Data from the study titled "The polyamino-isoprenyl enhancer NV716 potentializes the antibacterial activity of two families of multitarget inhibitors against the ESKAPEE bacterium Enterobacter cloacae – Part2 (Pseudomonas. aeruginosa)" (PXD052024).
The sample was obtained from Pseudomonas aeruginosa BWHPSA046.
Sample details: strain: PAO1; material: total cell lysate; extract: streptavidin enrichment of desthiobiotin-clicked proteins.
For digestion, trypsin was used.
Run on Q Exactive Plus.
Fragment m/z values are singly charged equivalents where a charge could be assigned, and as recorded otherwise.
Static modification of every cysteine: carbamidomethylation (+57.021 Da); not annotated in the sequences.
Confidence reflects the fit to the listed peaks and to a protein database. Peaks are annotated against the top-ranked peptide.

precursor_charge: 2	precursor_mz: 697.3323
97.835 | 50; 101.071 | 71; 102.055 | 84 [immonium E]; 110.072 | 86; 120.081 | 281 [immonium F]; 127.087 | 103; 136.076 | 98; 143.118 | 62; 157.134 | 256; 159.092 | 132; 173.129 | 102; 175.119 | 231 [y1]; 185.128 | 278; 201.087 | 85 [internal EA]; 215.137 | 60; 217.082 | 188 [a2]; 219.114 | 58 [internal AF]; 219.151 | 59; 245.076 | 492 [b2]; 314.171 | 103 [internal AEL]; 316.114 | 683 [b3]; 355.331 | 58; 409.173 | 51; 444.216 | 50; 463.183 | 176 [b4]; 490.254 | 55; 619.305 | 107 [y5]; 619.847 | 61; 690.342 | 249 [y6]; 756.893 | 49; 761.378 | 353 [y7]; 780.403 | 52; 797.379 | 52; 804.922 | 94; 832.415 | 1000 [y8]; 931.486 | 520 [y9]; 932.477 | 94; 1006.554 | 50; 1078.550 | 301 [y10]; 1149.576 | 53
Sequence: DEAFVAAAELSDR
Chance of being right: 0.99
Share of listed intensity explained: 70%
Observed mass: 1392.650 Da